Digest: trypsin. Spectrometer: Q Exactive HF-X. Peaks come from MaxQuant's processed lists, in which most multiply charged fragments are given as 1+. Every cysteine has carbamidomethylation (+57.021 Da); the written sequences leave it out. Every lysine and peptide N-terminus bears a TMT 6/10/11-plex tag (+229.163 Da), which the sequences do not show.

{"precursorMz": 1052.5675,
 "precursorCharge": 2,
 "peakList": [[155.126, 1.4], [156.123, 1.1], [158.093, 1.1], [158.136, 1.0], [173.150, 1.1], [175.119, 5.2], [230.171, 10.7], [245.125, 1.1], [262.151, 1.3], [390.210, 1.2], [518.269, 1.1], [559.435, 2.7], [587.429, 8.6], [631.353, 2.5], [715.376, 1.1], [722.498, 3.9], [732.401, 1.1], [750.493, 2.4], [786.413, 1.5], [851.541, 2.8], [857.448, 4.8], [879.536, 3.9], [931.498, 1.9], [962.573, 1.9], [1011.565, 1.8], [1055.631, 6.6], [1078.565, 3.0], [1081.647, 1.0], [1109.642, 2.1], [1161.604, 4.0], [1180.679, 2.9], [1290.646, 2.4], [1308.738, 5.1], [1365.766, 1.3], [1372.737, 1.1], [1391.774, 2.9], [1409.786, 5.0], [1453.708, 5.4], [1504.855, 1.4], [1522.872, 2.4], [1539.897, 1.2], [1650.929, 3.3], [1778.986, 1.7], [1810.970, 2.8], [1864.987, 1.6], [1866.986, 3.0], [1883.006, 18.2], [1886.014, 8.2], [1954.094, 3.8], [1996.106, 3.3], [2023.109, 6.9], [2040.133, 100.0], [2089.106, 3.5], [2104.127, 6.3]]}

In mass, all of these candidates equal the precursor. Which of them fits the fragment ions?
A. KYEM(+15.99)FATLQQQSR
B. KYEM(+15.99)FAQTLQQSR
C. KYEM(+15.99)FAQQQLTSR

B - KYEM(+15.99)FAQTLQQSR.

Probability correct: 0.99
What each peak is:
y1-NH3+: 158.09
y1+: 175.12
tag ion: 230.17
y2-NH3+: 245.13
y2+: 262.15
y3+: 390.21
y4+: 518.27
a1+: 559.44
b1+: 587.43
y5+: 631.35
y6-NH3+: 715.38
a2+: 722.50
y6+: 732.40
b2+: 750.49
a3+: 851.54
b3+: 879.54
y8+: 931.50
b4-CH4SO+: 962.57
y9+: 1078.57
b5-CH4SO+: 1109.64
y10-CH4SO+: 1161.60
b6-CH4SO+: 1180.68
y11-CH4SO+: 1290.65
b7-CH4SO+: 1308.74
b7+: 1372.74
b8-CH4SO+: 1409.79
y12-CH4SO+: 1453.71
b9-CH4SO+: 1522.87
b10-CH4SO+: 1650.93
b11-CH4SO+: 1778.99
precursor+: 2104.13